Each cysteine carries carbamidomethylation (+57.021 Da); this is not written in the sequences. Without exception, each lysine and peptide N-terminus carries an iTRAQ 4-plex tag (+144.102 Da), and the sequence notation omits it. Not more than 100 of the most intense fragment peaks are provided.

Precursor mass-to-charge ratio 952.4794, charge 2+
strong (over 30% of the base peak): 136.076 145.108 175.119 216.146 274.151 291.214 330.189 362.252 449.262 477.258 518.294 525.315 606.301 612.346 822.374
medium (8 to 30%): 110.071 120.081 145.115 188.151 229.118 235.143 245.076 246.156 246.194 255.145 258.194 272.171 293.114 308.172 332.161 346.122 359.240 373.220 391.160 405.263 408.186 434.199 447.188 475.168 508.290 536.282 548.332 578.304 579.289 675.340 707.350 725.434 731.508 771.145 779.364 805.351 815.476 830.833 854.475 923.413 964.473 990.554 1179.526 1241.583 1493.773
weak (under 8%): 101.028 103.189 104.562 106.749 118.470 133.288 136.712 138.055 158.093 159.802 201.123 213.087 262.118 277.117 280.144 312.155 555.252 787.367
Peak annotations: y1 +K at 291.214, y2 +A at 362.252, y3 +Y at 525.315, y4 +S at 612.346, y5 +L at 725.434, y6 +E at 854.475, b1 +A at 216.146, b2 +N at 330.189, b3 +F at 477.258, b4 +E at 606.301, b5 +T at 707.350, b6 +D at 822.374, b9 +EVE at 1179.526, y3-NH3 at 508.290, b6-NH3 at 805.351, a1 at 188.151, a3 at 449.262, a4 at 578.304, internal-LS at 201.123, internal-EV at 229.118, internal-DE at 245.076, internal-NF at 262.118, internal-FE at 277.117, internal-ETD at 346.122, internal-NFE at 391.160, internal-ETDE at 475.168, imm. F at 120.081, imm. Y at 136.076, whole tag at 145.108
Match: ANFETDEVELSYAK
Posterior probability: 0.99
Molecular formula: C79[13C]6H130N18[15N]2O29; Calculated mass: 1902.9455 Da; Matched intensity: 60%; Backbone bonds with an ion: 12 of 13; Source protein: Heterogeneous nuclear ribonucleoprotein U (Hnrnpu, Q8VEK3); Location: 386-399; Protein's organism: Mus musculus; Observed mass: 1902.944 Da; Peptide ends: one end was not made by the enzyme; Order taken from the database: E7-V8

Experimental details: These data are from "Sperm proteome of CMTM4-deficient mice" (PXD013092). The sample was prepared from Mus musculus. Digestion enzyme: trypsin. The mass spectrometer was Q Exactive.